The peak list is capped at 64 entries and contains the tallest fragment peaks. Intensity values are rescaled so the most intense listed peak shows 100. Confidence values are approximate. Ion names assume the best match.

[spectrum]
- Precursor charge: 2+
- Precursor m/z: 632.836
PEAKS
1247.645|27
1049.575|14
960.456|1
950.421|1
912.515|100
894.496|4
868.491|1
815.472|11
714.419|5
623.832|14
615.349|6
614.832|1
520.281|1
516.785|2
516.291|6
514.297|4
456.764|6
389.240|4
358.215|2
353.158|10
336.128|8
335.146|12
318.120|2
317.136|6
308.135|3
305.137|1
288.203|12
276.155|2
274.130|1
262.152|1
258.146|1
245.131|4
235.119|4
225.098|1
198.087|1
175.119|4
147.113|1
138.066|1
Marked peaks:
175.12 y(1)
198.09 b(2)-H2O
225.10 internal-SH
235.12 internal-HP
288.20 y(2)
335.15 b(3)-H2O
336.13 b(3)-NH3
353.16 b(3)
456.76 y(8)²⁺
514.30 y(4)
516.29 y(9)-H2O²⁺
516.79 y(9)-NH3²⁺
615.35 y(5)
623.83 precursor-H2O²⁺
714.42 y(6)
815.47 y(7)
894.50 y(8)-H2O
912.52 y(8)
960.46 b(9)-NH3
1049.58 y(9)
Rank 1: QSHPTVTPEIR, 0.99
Modifications: none | Calculated mass: 1263.6571 Da | Bonds covered: 8 of 10 | Neutral mass: 1263.657 Da | Order not shown by the fragments: Q1-S2, P8-E9

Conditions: Species listed for the study: Spodoptera frugiperda and Trichoplusia ni. The sample was digested using trypsin. Fragment peaks have been charge-reduced to 1+ wherever their charge could be determined.